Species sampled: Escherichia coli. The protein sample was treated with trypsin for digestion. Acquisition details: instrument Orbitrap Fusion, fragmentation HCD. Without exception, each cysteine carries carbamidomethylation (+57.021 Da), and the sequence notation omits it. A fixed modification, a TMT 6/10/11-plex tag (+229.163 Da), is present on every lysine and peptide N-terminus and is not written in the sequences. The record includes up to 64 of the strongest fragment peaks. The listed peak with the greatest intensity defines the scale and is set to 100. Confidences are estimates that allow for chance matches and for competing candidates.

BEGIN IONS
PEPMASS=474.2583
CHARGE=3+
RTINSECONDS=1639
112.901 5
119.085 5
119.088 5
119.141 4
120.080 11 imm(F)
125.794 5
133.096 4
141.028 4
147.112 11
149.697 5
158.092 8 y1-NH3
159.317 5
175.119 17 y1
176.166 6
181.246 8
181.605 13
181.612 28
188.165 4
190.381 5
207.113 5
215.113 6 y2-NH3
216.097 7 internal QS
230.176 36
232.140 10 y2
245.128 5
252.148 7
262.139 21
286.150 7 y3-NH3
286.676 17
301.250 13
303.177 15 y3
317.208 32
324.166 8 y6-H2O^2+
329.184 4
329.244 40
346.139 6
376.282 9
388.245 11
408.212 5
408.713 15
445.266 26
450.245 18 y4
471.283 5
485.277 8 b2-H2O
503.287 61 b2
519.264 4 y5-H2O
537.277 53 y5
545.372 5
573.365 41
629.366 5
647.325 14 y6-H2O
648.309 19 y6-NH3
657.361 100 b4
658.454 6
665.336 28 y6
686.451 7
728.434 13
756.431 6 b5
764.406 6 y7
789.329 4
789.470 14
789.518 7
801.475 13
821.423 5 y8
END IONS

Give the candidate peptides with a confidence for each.
1. SWPGVQSFAGR: 0.99

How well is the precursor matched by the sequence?
The mass error is +4.8 ppm, as the calculated m/z is 474.2560.

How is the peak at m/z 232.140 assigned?
The peak at m/z 232.140 is assigned to y2, which represents the last 2 residues (GR), charge 1+.